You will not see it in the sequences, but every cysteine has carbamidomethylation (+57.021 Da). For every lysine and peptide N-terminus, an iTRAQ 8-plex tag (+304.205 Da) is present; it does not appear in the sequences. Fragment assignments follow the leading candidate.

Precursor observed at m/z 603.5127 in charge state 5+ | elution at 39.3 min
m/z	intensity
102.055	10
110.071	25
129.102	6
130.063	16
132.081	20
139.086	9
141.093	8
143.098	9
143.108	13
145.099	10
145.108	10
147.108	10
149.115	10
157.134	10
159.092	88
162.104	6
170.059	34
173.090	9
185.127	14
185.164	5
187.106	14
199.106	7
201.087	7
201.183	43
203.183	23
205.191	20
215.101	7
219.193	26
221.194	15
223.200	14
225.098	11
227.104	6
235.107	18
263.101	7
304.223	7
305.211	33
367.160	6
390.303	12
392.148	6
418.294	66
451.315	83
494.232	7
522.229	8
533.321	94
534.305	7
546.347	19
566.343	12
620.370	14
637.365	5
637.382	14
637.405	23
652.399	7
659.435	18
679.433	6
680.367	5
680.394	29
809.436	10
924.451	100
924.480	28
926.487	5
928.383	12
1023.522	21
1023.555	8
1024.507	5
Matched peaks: y1 (451.32); y2 (637.41); b1 (418.29); b2 (533.32); b3 (680.39); b4 (809.44); b5 (924.45); b6 (1023.52); y2-NH3 (620.37); a1 (390.30); a3 (652.40); int IA-CO (157.13); int AE-CO (173.09); int IA (185.13); int DV-CO (187.11); int AE (201.09); int DV (215.10); int HS (225.10); int SF (235.11); int DF (263.10); int PEGTH (522.23); E immonium (102.06); H immonium (110.07); W immonium (159.09); whole tag (305.21)
Proposed peptide: IDFEDVIAEPEGTHSFDGIWK (0.90)
Chemical formula: C124[13C]14H205N31[15N]2O42 | Calculated mass: 3012.5330 Da | Error: -2.0 ppm | Cleavages seen: 8 of 20 | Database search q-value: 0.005 | Observed mass: 3012.527 Da | Residues the ladder does not order: I7-I19

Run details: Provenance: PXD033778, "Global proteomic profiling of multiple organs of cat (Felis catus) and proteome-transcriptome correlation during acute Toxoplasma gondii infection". The specimen is from Felis catus. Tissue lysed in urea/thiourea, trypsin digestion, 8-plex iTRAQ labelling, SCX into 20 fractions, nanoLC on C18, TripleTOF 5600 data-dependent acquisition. Sample conditions: time: 7 days post-infection. Protease: trypsin. Instrument of acquisition: TripleTOF 5600.